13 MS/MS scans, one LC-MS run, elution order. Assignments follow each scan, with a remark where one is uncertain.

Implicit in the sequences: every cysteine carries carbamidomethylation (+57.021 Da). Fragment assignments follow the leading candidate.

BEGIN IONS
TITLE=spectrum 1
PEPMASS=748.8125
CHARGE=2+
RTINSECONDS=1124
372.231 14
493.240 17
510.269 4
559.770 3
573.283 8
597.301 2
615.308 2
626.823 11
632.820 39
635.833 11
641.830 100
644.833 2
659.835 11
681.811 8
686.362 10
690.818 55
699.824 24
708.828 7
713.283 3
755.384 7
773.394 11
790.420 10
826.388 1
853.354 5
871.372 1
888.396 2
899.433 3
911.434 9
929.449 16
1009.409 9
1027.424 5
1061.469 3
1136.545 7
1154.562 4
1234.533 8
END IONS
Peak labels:
ion	m/z
y3 +PQK	372.231
y6 +SSS(ph)	713.283
b7	871.372
y6-98	615.308
b5-98	573.283
b6-98	686.362
b7-98	773.394
b7-18	853.354
b9-98	1027.424
precursor-98(2+)	699.824
First choice: RYPSS(ph)ISSS(ph)PQK - 45%; alternatively RYPS(ph)SISSS(ph)PQK - 30%; alternatively RYPSS(ph)ISS(ph)SPQK - 5%; alternatively something else - 20%
Protein: Ubiquitin-associated protein 2-like (UBAP2L, Q14157) | Precursor neutral mass: 1495.610 Da

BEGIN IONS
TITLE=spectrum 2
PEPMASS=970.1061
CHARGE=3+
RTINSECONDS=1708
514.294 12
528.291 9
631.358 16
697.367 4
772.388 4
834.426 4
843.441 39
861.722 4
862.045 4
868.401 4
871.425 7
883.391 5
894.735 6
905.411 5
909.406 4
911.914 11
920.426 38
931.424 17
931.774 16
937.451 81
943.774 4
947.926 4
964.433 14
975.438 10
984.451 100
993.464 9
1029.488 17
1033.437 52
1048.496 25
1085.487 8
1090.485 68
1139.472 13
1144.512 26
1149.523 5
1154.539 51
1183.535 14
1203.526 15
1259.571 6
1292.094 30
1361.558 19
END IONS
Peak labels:
ion	m/z
y4	514.294
y6 +EE	772.388
y8 +QE	1029.488
y9 +D	1144.512
y17(2+)	1033.437
y19(2+) +PD	1139.472
y20(2+) +K	1203.526
b6	631.358
b8 +PD	843.441
y17-98(2+)	984.451
y19-98(2+)	1090.485
y20-98(2+)	1154.539
y23-98(2+)	1292.094
b13-98(2+)	697.367
b17-18(2+)	931.424
precursor-98(3+)	937.451
precursor-17(3+)	964.433
First choice: KVSMGKPDPLRDS(ph)GTDDQEEEPLER - 80%; alternatively KVSMGKPDPLRDSGT(ph)DDQEEEPLER - 5%
Protein: Ribonuclease H2 subunit C (RNASEH2C, Q8TDP1) | Precursor neutral mass: 2907.296 Da

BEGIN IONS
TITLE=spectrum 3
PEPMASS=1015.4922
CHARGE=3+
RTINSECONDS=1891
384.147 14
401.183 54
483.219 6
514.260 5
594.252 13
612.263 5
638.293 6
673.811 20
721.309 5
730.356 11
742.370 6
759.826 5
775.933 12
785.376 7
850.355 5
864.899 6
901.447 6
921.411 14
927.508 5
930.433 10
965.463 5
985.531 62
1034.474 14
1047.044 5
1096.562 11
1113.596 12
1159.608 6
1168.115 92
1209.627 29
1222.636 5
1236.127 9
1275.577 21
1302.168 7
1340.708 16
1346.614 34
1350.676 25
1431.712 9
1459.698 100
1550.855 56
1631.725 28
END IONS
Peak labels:
ion	m/z
y9	985.531
y10 +Q	1113.596
y13 +GGI	1340.708
y15 +PL	1550.855
y15(2+)	775.933
y22(2+)	1168.115
y25(2+) +PST(ph)	1350.676
y10-17	1096.562
y20-17(2+)	1047.044
y22-17(2+)	1159.608
b6-98	612.263
internal-PQQE	483.219
First choice: QTDPST(ph)PQQESSKPLGGIQPSSQTIQPK - 50%; alternatively QTDPS(ph)TPQQESSKPLGGIQPSSQTIQPK - 5%; alternatively something else - 45%
Precursor neutral mass: 3043.455 Da

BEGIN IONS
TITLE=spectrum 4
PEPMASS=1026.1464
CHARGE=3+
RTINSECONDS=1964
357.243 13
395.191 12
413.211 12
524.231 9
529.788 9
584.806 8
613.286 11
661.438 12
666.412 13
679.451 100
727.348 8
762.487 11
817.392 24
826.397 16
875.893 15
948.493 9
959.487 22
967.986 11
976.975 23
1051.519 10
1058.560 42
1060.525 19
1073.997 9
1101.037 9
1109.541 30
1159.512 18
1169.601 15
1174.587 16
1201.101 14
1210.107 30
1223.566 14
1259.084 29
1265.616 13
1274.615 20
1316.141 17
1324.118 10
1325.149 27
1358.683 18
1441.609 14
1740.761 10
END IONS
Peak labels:
ion	m/z
y3 +PLK	357.243
y6 +PPK	679.451
y9 +PTT(ph)	1058.560
y9(2+)	529.788
y12 +GDQ	1358.683
y19(2+)	1073.997
y22(2+) +EVA	1223.566
y23(2+) +A	1259.084
y7-98	762.487
y10-17	1169.601
y10-18(2+)	584.806
y20-98(2+)	1060.525
y22-98(2+)	1174.587
y23-98(2+)	1210.107
y24-98(2+)	1274.615
y25-98(2+)	1325.149
b4-18	413.211
b6-18	613.286
First choice: ESLTEAEVATEKEGEDGDQPTT(ph)PPKPLK - 85%; alternatively something else - 15%
Calculated mass: 3075.4173 Da | Protein: DNA ligase 1 (LIG1, P18858) | Precursor neutral mass: 3075.417 Da

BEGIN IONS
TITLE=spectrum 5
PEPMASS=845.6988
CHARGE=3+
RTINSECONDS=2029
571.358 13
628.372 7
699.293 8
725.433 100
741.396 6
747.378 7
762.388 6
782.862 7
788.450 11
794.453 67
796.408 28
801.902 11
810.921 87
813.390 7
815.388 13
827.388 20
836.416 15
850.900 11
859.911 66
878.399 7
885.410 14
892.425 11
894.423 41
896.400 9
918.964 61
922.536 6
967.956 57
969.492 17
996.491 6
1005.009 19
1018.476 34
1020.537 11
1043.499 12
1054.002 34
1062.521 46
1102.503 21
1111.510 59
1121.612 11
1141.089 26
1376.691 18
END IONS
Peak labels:
ion	m/z
y5	571.358
y6 +G	628.372
y7 +P	725.433
y8 +S(ph)	892.425
y9 +K	1020.537
y14(2+)	782.862
y16(2+) +PG	859.911
y8-98	794.453
y9-98	922.536
y15-98(2+)	762.388
y16-98(2+)	810.921
y16-18(2+)	850.900
y17-98(2+)	894.423
y18-98(2+)	967.956
y19-98(2+)	1018.476
y20-98(2+)	1054.002
y21-98(2+)	1111.510
First choice: SQDATFS(ph)PGSEQAEKS(ph)PGPIVSR - 99%
Calculated mass: 2534.0727 Da | Protein: Zinc finger C3HC-type protein 1 (ZC3HC1, Q86WB0) | Precursor neutral mass: 2534.075 Da

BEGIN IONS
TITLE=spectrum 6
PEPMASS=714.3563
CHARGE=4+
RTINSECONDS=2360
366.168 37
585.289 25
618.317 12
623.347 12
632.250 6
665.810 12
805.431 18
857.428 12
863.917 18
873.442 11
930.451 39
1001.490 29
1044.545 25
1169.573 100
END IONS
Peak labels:
ion	m/z
y6	618.317
y9 +SAP	873.442
y10 +G	930.451
y11 +A	1001.490
y13 +PA	1169.573
y13(2+)	585.289
First choice: LASVPAGGAVAVS(ph)AAPGSAAPAAGSAPAAAEEK - 20%; alternatively LAS(ph)VPAGGAVAVSAAPGSAAPAAGSAPAAAEEK - 20%; alternatively LASVPAGGAVAVSAAPGS(ph)AAPAAGSAPAAAEEK - 15%; alternatively something else - 45%
Precursor neutral mass: 2853.396 Da

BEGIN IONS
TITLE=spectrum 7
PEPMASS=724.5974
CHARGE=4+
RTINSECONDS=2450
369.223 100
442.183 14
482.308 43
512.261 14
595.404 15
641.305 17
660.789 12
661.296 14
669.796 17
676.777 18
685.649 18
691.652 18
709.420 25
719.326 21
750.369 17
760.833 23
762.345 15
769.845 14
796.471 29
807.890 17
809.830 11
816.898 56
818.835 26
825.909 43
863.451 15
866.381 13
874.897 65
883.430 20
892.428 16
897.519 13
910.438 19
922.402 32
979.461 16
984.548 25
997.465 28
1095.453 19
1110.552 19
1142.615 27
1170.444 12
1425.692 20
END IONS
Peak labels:
ion	m/z
y3 +PPR	369.223
y4 +I	482.308
y5 +I	595.404
y7 +SN	796.471
y8 +T	897.519
y9 +S	984.548
y11 +SA	1142.615
y18(2+)	863.451
b10	1170.444
b16-18(2+)	818.835
First choice: TVSS(ph)PPTS(ph)PRPGSAATVSASTSNIIPPR - 30%; alternatively TVS(ph)S(ph)PPTSPRPGSAATVSASTSNIIPPR - 5%; alternatively TVS(ph)SPPTS(ph)PRPGSAATVSASTSNIIPPR - 5%; alternatively T(ph)VSS(ph)PPTSPRPGSAATVSASTSNIIPPR - 5%; alternatively something else - 55%
Precursor neutral mass: 2894.360 Da

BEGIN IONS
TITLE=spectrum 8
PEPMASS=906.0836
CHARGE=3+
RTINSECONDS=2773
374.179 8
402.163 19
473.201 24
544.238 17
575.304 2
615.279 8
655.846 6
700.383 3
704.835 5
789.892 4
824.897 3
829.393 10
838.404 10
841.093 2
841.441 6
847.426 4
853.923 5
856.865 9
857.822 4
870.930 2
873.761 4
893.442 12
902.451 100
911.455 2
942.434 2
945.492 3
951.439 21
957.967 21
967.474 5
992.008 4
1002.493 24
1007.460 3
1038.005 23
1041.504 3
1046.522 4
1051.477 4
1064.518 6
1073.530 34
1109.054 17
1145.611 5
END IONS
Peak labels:
ion	m/z
y5	575.304
y8 +VRD	945.492
y17(2+)	951.439
y19(2+) +AE	1051.477
b3 +(ac)-MDL	402.163
b4 +A	473.201
b5 +A	544.238
b6 +A	615.279
y7-17	829.393
y14-98(2+)	789.892
y16-98(2+)	853.923
y17-98(2+)	902.451
y17-18(2+)	942.434
y18-17(2+)	1007.460
y19-98(2+)	1002.493
y20-98(2+)	1038.005
y21-98(2+)	1073.530
y22-98(2+)	1109.054
a3	374.179
First choice: (ac)-MDLAAAAEPGAGS(ph)QHLEVRDEVAEK - 90%
Calculated mass: 2715.2211 Da | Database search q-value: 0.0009 | Protein: DNA replication licensing factor MCM6 (MCM6, Q14566) | Precursor neutral mass: 2715.229 Da

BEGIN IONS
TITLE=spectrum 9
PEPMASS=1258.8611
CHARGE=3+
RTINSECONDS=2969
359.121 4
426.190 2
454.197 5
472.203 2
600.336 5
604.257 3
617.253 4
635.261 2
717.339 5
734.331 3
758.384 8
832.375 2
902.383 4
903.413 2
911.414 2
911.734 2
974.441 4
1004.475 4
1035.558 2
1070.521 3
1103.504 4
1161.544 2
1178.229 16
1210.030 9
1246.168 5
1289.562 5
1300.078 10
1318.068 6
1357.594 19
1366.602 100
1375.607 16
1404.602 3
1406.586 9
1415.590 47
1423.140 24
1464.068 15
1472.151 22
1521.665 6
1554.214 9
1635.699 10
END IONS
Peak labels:
ion	m/z
y7	1004.475
b3 +END	359.121
b4 +L	472.203
b5 +Y	635.261
b6 +V	734.331
y22-98(2+)	1415.590
y23-98(2+)	1472.151
y24-98(2+)	1521.665
b4-18	454.197
b5-18	617.253
First choice: ENDLYVLPPLQEEEKHS(ph)S(ph)EEEDEKEWQER - 60%; alternatively something else - 40%
Precursor neutral mass: 3773.561 Da

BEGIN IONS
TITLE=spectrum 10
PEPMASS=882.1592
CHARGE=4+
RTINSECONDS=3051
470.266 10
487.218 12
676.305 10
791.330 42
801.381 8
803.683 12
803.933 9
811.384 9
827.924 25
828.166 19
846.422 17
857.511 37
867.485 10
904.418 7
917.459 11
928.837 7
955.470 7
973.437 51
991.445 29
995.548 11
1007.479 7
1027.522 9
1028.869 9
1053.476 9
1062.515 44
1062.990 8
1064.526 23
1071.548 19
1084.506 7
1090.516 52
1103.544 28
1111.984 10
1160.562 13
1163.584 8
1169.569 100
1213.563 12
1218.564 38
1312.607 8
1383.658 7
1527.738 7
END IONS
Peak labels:
ion	m/z
y4	470.266
y21(2+)	1218.564
b5	676.305
b6 +D	791.330
b7 +I	904.418
b8 +S	991.445
b9 +V	1090.516
y9-98	955.470
y10-98	1084.506
y11-98	1213.563
y12-98	1312.607
y14-98	1527.738
y18-98(2+)	1007.479
y19-17(2+)	1111.984
b8-18	973.437
b8-18(2+)	487.218
b10-18	1169.569
b20-18(2+)	1163.584
a9	1062.515
First choice: REDFQDISVPVQEDELSKVEESSEIS(ph)PEPK - 70%; alternatively REDFQDISVPVQEDELSKVEESS(ph)EISPEPK - 10%; alternatively REDFQDISVPVQEDELSKVEES(ph)SEISPEPK - 5%
Protein: Ubiquitin carboxyl-terminal hydrolase 1 (USP1, O94782) | Precursor neutral mass: 3524.608 Da

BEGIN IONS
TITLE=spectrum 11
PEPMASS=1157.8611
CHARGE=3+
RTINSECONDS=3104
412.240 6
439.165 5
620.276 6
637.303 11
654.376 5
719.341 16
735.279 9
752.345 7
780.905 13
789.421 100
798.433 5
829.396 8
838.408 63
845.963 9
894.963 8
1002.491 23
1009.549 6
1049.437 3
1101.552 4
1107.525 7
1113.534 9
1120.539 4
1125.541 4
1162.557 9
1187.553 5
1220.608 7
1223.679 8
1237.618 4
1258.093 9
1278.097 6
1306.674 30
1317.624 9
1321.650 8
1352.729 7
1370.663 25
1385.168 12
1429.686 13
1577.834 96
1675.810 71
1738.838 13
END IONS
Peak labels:
ion	m/z
y3 +S(ph)PR	439.165
y6 +NKA	752.345
y9 +NQI	1107.525
y10 +L	1220.608
y11 +T	1321.650
y14 +PQE	1675.810
y14(2+)	838.408
y15(2+) +I	894.963
y19(2+)	1162.557
b10	1049.437
y6-98	654.376
y9-98	1009.549
y11-98	1223.679
y12-98	1352.729
y14-98	1577.834
y14-98(2+)	789.421
y14-18(2+)	829.396
y15-98(2+)	845.963
y19-98(2+)	1113.534
y22-18(2+)	1317.624
y24-98(2+)	1385.168
First choice: VEMGTSSQNDVDM(ox)SWIPQETLNQINKAS(ph)PR - 80%; alternatively VEM(ox)GTSSQNDVDMSWIPQETLNQINKAS(ph)PR - 10%
Protein: Translocon-associated protein subunit alpha (SSR1, P43307) | Precursor neutral mass: 3470.561 Da

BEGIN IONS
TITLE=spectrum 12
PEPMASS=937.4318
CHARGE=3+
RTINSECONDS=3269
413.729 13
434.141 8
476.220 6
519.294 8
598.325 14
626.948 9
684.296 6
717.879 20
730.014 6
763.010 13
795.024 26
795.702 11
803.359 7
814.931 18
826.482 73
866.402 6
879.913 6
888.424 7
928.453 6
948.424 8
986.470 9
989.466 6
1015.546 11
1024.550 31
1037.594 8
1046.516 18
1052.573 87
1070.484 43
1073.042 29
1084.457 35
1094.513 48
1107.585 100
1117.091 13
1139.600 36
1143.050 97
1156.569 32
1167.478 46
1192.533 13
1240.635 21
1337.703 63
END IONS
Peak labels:
ion	m/z
y7	826.482
y9 +PE	1052.573
y10 +S	1139.600
y11 +T	1240.635
y12 +P	1337.703
y13(2+) +P	717.879
y15(2+) +PP	814.931
y19-98(2+)	1024.550
y21-98(2+)	1156.569
First choice: (ac)-ASEAPS(ph)PPRS(ph)PPPPTSPEPELAQLR - 90%
Calculated mass: 2809.2725 Da | Protein: Angiogenic factor with G patch and FHA domains 1 (AGGF1, Q8N302) | Precursor neutral mass: 2809.274 Da

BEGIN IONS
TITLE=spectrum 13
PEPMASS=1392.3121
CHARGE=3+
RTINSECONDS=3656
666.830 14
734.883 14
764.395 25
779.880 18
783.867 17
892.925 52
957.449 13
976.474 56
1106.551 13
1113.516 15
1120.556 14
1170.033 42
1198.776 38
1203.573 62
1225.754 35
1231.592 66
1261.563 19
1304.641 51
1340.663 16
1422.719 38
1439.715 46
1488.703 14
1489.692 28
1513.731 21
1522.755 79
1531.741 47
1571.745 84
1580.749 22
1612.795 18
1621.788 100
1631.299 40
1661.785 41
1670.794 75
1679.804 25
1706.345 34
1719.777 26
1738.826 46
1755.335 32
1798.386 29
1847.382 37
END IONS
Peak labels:
ion	m/z
y6	764.395
y8 +PD	976.474
y13(2+)	783.867
y27(2+)	1488.703
y29(2+) +PS	1580.749
y31(2+) +PT(ph)	1719.777
y13-98(2+)	734.883
y25-98(2+)	1340.663
y27-98(2+)	1439.715
y29-18(2+)	1571.745
y31-98(2+)	1670.794
First choice: LAEAPSPAPT(ph)PSPTPVEDLGPQTSTSPGRLS(ph)PDFAEELR - 30%; alternatively LAEAPSPAPTPS(ph)PTPVEDLGPQTSTSPGRLS(ph)PDFAEELR - 25%; alternatively something else - 45%
Precursor neutral mass: 4173.914 Da

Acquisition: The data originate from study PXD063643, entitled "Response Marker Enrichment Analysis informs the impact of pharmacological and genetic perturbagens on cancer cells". Species sampled: Homo sapiens. Experimental condition: strain: P31/FUJ; material: acute myeloid leukaemia cell line cells; health: acute myeloid leukaemia; treatment: cytarabine; dose: 2 µM; time: 2 h; extract: phosphopeptide enrichment (TiO2). Digested with trypsin. The measurements were made on Q Exactive.